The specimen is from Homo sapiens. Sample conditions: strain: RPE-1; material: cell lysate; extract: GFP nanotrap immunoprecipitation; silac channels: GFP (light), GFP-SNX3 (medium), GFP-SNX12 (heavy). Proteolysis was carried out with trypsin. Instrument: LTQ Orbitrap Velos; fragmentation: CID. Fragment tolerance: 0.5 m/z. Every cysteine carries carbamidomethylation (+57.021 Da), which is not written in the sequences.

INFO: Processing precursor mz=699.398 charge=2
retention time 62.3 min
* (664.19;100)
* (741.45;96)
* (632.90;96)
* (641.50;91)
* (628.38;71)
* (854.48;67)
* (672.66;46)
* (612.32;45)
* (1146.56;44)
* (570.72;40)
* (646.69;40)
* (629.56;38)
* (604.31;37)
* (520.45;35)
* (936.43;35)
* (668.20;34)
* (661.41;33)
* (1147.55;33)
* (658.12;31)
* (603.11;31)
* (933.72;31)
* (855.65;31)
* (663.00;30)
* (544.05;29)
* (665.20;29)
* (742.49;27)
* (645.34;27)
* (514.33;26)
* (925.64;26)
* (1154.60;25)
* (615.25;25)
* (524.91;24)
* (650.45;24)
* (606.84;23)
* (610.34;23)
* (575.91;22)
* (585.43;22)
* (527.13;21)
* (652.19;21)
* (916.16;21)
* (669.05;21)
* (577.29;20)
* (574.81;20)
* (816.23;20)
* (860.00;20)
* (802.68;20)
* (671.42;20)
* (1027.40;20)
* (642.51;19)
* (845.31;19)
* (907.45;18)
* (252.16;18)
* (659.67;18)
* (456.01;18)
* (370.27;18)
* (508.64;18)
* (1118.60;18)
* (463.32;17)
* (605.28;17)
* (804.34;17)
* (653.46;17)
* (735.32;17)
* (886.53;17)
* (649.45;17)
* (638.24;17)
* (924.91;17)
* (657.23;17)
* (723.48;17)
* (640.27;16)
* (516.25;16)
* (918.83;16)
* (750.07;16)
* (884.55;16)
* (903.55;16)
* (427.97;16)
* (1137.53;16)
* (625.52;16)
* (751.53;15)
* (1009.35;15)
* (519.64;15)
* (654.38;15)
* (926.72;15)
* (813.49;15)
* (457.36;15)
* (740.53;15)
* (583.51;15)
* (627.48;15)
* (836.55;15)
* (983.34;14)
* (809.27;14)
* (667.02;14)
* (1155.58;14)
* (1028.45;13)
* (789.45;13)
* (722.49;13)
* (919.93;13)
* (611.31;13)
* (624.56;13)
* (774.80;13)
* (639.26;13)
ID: DQDNAIIR[Label:13C(6)15N(4)]PLPK[Label:13C(6)15N(2)] (confidence 99%)
Modified residues: a heavy SILAC label on R8 and a heavy SILAC label on K12 | Theoretical neutral mass: 1396.7793 Da | Intensity explained: 27% | Protein: DnaJ homolog subfamily C member 13 (DNAJC13, O75165) | Residues the ladder does not order: D1-Q2, P9-L10, P11-K12
What each peak is: y2 252.16, y5 628.38, y6 741.45, y7 854.48, y8 925.64, y9 2+ 520.45, y10 1154.60, b5 544.05, b6 657.23, b8 936.43, b10 1146.56, y5-H2O 610.34, b4-NH3 456.01, b5-NH3 527.13, y5 13C 629.56, y6 13C 742.49, y7 13C 855.65, y8 13C 926.72, b10 13C 1147.55, y10 13C 1155.58